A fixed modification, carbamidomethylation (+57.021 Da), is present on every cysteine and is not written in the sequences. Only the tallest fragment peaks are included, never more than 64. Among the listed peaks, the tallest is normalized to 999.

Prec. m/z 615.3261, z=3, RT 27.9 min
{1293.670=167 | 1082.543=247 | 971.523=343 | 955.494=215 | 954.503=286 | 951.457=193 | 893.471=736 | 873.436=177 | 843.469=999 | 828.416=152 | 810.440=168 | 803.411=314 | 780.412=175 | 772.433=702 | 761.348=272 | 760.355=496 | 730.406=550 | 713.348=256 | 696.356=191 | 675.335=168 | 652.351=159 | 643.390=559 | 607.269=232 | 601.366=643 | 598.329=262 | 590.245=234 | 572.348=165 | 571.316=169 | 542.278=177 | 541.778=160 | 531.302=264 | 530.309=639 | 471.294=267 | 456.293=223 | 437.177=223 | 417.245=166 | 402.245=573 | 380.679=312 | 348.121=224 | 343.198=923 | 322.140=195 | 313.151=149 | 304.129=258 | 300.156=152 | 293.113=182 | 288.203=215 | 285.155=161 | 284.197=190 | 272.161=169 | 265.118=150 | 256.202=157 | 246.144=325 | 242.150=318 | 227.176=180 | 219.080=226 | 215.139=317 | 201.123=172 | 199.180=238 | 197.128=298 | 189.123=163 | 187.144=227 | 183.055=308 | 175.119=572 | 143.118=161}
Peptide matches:
  M(+15.99)AELEK(+42.01)LQAELQGAVR - firm
Calculated mass: 1842.9509 Da
Precursor error: +3.0 ppm
Protein: E3 ubiquitin-protein ligase BRE1B (RNF40, O75150)
Residues whose order the peaks leave open: M1-A2, L4-E5, G13-V15
Peaks accounted for: 143.118 imm K(ac); 175.119 y1; 219.080 b2; 348.121 b3; 380.679 b6++; 402.245 y4; 530.309 y5; 542.278 int ELEK(+42.01); 590.245 b5; 643.390 y6; 696.356 b6-CH4SO; 713.348 b12-NH3++; 760.355 b6; 772.433 y7; 843.469 y8; 873.436 b7; 954.503 y9-NH3; 971.523 y9

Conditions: The origin of the sample is Homo sapiens. Digestion enzyme: trypsin. Spectra were acquired by HCD fragmentation.